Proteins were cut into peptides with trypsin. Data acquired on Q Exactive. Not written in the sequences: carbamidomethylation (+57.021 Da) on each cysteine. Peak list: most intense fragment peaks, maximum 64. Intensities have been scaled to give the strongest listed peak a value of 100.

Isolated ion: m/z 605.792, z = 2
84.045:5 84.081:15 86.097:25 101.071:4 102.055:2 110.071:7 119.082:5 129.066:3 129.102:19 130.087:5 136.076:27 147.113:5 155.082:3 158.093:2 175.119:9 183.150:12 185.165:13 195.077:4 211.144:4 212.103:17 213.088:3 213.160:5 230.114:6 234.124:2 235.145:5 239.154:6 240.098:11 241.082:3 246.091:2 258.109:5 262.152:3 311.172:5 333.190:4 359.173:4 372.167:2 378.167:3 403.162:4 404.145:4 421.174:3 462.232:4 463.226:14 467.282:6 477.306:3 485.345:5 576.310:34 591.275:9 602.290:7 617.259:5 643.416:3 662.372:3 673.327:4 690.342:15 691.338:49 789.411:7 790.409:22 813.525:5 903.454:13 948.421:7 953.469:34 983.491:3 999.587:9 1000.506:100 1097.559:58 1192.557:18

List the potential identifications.
QEYVDLSNSR, 0.99

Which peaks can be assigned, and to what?
E-H2O immonium = 84.045, L/I immonium = 86.097, a1 = 101.071, E immonium = 102.055, Y immonium = 136.076, y1-NH3 = 158.093, y1 = 175.119, a2 = 230.114, b2-H2O = 240.098, b2-NH3 = 241.082, b2 = 258.109, y2 = 262.152, internal YVD = 378.167, b3-H2O = 403.162, b3-NH3 = 404.145, b3 = 421.174, y4 = 463.226, y5 = 576.310, b5-H2O = 617.259, y6-H2O = 673.327, y6 = 691.338, y7 = 790.409, y8 = 953.469
Probably mixed in: LPPNVVEESAR [z=2] - b2 = 211.144, y3 = 333.190, y4 = 462.232, y5 = 591.275, y6 = 690.342, y7 = 789.411, y8 = 903.454, y9 = 1000.506, y10 = 1097.559